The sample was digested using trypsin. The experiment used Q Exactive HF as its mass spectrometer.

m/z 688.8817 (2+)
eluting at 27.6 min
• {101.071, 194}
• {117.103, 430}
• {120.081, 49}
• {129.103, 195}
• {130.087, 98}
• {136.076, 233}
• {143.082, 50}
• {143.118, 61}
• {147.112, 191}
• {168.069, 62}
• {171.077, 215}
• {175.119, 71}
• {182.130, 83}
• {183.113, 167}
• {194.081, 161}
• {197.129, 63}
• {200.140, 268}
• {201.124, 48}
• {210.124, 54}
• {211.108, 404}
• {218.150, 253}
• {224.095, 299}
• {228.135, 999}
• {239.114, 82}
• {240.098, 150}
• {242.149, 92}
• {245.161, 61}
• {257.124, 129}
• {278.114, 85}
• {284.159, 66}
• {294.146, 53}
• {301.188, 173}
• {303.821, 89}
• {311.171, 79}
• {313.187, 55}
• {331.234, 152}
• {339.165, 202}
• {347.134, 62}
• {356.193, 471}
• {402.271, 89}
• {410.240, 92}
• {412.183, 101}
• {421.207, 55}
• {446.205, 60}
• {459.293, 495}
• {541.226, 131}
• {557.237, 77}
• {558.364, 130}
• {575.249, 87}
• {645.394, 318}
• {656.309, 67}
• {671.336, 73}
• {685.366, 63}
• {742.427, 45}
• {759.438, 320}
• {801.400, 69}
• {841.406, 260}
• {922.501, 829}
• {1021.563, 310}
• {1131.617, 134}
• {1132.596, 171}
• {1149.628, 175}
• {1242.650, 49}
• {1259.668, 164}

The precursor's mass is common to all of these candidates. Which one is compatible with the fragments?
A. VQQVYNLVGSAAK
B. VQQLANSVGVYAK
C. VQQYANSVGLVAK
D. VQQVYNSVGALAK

D

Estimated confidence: 99%
Ions assigned: 101.071 imm. Q; 129.103 y1-H2O+; 130.087 y1-NH3+; 136.076 imm. Y; 147.112 y1+; 200.140 a2+; 201.124 y2-NH3+; 210.124 b2-H2O+; 211.108 b2-NH3+; 218.150 y2+; 228.135 b2+; 242.149 int GAL; 257.124 int QQ; 278.114 int YN; 313.187 int GALA; 331.234 y3+; 339.165 b3-NH3+; 356.193 b3+; 402.271 y4+; 459.293 y5+; 558.364 y6+; 645.394 y7+; 759.438 y8+; 922.501 y9+; 1021.563 y10+; 1131.617 y11-H2O+; 1132.596 y11-NH3+; 1149.628 y11+; 1259.668 y12-H2O+